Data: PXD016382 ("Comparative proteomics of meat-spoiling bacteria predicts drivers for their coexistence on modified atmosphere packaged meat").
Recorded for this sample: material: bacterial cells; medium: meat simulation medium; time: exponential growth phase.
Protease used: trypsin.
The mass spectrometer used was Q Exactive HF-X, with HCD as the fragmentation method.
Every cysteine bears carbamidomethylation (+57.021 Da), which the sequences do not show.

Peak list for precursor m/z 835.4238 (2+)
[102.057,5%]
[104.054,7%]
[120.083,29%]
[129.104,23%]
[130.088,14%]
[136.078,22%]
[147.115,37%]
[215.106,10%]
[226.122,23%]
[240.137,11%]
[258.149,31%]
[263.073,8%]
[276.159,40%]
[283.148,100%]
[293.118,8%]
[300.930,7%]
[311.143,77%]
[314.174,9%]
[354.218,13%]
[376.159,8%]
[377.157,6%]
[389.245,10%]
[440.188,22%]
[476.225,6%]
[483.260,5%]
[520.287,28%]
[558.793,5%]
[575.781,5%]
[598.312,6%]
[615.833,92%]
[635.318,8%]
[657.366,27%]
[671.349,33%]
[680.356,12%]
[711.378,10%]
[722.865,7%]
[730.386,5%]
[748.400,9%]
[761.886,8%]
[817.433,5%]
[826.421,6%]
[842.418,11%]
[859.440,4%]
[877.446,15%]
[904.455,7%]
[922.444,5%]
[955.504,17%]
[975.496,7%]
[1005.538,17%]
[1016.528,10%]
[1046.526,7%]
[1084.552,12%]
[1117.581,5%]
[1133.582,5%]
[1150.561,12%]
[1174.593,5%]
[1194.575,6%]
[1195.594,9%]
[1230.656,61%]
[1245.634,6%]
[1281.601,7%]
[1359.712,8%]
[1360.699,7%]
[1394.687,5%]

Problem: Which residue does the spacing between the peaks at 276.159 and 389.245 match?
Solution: It works out to 113.086, which fits leucine or isoleucine (L/I) (residue mass 113.084).

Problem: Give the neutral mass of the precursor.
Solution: 1668.833 Da = 2 × (m/z − 1.00728).

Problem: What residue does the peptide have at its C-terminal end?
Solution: Lysine, written K.

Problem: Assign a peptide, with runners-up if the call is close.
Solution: {"FYEPQKELDMIEK": "firm, 99%"}

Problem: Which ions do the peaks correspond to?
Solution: 147.115 is y1; 276.159 is y2; 389.245 is y3; 520.287 is y4; 635.318 is y5; 748.400 is y6; 877.446 is y7; 1005.538 is y8; 1230.656 is y10; 615.833 is y10²⁺; 1359.712 is y11; 680.356 is y11²⁺; 761.886 is y12²⁺; 311.143 is b2; 440.188 is b3; 922.444 is b7; 1150.561 is b9; 575.781 is b9²⁺; 1281.601 is b10; 1394.687 is b11; 129.104 is y1-H2O; 130.088 is y1-NH3; 258.149 is y2-H2O; 730.386 is y6-H2O; 859.440 is y7-H2O; 558.793 is y9-NH3²⁺; 671.349 is y11-H2O²⁺; 283.148 is a2; 826.421 is prec-H2O²⁺; 226.122 is internal PQ; 293.118 is internal YE; 354.218 is internal PQK; 483.260 is internal EPQK; 711.378 is internal PQKELD; 102.057 is imm(E); 104.054 is imm(M); 120.083 is imm(F); 136.078 is imm(Y)

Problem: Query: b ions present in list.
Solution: b2, b3, b7, b9, b10 and b11.

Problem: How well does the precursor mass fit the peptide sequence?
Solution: Since the calculated m/z is 835.4107, the error works out to +15.6 ppm.